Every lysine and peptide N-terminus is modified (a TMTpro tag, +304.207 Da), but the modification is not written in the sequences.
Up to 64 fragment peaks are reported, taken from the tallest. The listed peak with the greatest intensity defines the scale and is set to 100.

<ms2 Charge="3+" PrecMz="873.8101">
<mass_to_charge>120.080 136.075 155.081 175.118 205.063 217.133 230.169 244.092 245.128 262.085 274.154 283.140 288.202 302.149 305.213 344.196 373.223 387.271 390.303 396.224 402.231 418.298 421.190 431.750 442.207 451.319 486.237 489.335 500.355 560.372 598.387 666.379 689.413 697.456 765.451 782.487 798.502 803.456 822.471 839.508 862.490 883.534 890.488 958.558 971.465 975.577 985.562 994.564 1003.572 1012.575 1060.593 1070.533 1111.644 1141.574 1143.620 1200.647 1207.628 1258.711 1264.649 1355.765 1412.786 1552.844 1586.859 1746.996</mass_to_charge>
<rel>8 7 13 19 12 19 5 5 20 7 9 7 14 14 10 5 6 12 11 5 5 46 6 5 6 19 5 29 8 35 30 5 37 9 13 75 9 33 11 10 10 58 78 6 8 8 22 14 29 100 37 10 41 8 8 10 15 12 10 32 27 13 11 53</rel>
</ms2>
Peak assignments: 175.118 (y1 +R), 288.202 (y2 +I), 387.271 (y3 +V), 500.355 (y4 +L), 782.487 (y7 +PNA), 883.534 (y8 +T), 1012.575 (y9 +E), 1111.644 (y10 +V), 1258.711 (y11 +F), 1355.765 (y12 +P), 1412.786 (y13 +G), 418.298 (b1 +I), 489.335 (b2 +A), 560.372 (b3 +A), 689.413 (b4 +E), 803.456 (b5 +N), 890.488 (b6 +S), 1003.572 (b7 +I), 1060.593 (b8 +G), 1207.628 (b9 +M(+15.99)), 1264.649 (b10 +G), 994.564 (y9-H2O), 1552.844 (y15-CH4SO), 985.562 (b7-H2O), 1200.647 (b10-CH4SO), 390.303 (a1), 862.490 (a6), 975.577 (a7), 155.081 (internal GP), 205.063 (internal GM(+15.99)), 217.133 (internal PF-CO), 244.092 (internal EN), 245.128 (internal PF), 262.085 (internal GM(+15.99)G), 283.140 (internal PNA), 302.149 (internal GPF), 344.196 (internal PFV), 396.224 (internal PNAL), 120.080 (immonium F), 305.213 (intact tag)
Proposed peptides:
  IAAENSIGM(+15.99)GPFVETPNALVIR (confidence 99%)
Modified residues: oxidation on M9
Molecular formula: C110[13C]7H192N28[15N]2O35S
Monoisotopic mass: 2618.4063 Da
Share of listed intensity explained: 79%
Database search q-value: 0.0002
From protein: Titin (Ttn, A2ASS6)
Residues: 18479-18500
Taxon: Mus musculus
Precursor neutral mass: 2618.408 Da
Order taken from the database: P16-A18

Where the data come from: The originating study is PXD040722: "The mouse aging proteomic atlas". The sample was obtained from Mus musculus. The sample: strain: C57BL/6J; genotype: wild type; mixed in run: ages 6, 15, 24 and 30 months. Digest: trypsin. These spectra were measured on Orbitrap Fusion Lumos.